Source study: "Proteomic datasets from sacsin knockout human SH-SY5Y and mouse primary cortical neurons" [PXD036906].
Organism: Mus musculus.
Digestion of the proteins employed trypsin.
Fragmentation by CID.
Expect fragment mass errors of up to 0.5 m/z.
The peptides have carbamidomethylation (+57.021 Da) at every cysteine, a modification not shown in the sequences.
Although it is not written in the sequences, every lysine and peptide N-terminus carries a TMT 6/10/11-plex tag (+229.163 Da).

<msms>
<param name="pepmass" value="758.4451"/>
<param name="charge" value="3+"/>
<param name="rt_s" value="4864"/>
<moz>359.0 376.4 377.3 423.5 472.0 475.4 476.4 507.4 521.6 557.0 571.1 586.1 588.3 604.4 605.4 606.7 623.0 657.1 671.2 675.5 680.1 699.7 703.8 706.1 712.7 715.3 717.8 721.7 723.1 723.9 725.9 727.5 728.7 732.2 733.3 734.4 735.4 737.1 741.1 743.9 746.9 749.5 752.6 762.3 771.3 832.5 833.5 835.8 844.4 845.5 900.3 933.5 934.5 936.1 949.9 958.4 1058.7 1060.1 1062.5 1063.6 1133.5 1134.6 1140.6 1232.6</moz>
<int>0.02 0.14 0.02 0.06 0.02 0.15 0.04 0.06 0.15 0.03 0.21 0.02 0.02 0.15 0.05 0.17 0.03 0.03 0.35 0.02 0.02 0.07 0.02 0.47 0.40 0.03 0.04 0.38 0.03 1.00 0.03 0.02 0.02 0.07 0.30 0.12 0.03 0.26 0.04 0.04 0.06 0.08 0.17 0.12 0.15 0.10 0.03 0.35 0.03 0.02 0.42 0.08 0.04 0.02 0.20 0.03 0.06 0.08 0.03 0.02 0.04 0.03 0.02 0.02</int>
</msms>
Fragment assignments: 376.4 [y1] | 475.4 [y2] | 604.4 [y3] | 733.3 [y4] | 832.5 [y5] | 933.5 [y6] | 1062.5 [y7] | 1133.5 [y8] | 1232.6 [y9] | 958.4 [y13^2] | 521.6 [b5^2] | 571.1 [b6^2] | 606.7 [b7^2] | 671.2 [b8^2] | 721.7 [b9^2] | 771.3 [b10^2] | 835.8 [b11^2] | 900.3 [b12^2] | 949.9 [b13^2] | 706.1 [y11-H2O^2] | 752.6 [precursor-H2O^3] | 377.3 [y1+i] | 476.4 [y2+i] | 605.4 [y3+i] | 734.4 [y4+i] | 833.5 [y5+i] | 934.5 [y6+i] | 1063.6 [y7+i] | 1134.6 [y8+i]
Proposed sequence: EKEPVVAETVEEVK
Confidence: 99%
Next best: none
Monoisotopic mass: 2272.3135 Da; Error: +0.0 ppm; Source protein: Large ribosomal subunit protein mL50 (Mrpl50, Q8VDT9); Protein positions: 33-46; Protein's organism: Mus musculus